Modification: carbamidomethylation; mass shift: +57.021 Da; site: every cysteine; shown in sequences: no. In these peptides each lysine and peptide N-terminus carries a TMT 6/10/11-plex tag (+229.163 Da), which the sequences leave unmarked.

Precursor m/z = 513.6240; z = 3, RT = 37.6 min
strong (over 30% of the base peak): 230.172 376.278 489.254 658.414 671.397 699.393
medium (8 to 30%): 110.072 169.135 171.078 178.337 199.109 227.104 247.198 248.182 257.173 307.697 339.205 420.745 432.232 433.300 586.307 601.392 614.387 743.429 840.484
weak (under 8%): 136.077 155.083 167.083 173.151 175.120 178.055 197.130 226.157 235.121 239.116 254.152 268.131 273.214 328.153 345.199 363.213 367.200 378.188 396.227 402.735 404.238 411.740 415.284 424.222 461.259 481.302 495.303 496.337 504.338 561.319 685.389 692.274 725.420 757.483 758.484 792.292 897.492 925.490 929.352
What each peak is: 110.072: H immonium | 155.083: GP internal | 199.109: PE-CO internal | 227.104: PE internal | 230.172: intact tag | 239.116: TH internal | 257.173: y2²⁺ | 307.697: y3²⁺ | 328.153: PET internal | 345.199: b1 | 363.213: y4-H2O²⁺ | 376.278: y1 | 404.238: a2 | 411.740: y5-H2O²⁺ | 420.745: y5²⁺ | 432.232: b2 | 461.259: a3 | 489.254: b3 | 586.307: b4 | 614.387: y3 | 671.397: a5 | 699.393: b5 | 725.420: y4-H2O | 743.429: y4 | 840.484: y5 | 897.492: a7 | 925.490: b7
Suggested sequence: DSGPLPETHK
Assignment confidence: almost certain, 99%
Other possibilities: none in contention
Chemical formula: C62[13C]8H113N15[15N]2O21 | Matched intensity: 65% | Cleavages seen: 9 of 9 | Source protein: Neurosecretory protein VGF (VGF, O15240) | Location: 237-246 | Protein's organism: Homo sapiens | Measured neutral mass: 1537.850 Da | Termini: one end was not made by the enzyme | Order not fixed by the main ion series: none

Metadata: The study's record names Homo sapiens and Rattus norvegicus. The study compares proteomes of wild type and Mecp2 knockout rat cortex, hippocampus and cerebrospinal fluid at postnatal day 25, cerebrospinal fluid of Rett syndrome patients before and after recombinant IGF-1 treatment, and LUHMES neurons carrying Mecp2 knockout or disease-associated point mutations. Tissue and cell samples were TMT-labelled; cerebrospinal fluid was measured label-free. Only two TMT pooled runs are deposited here. Proteolysis: trypsin. Instrument: Orbitrap Fusion Lumos (fragmentation by HCD).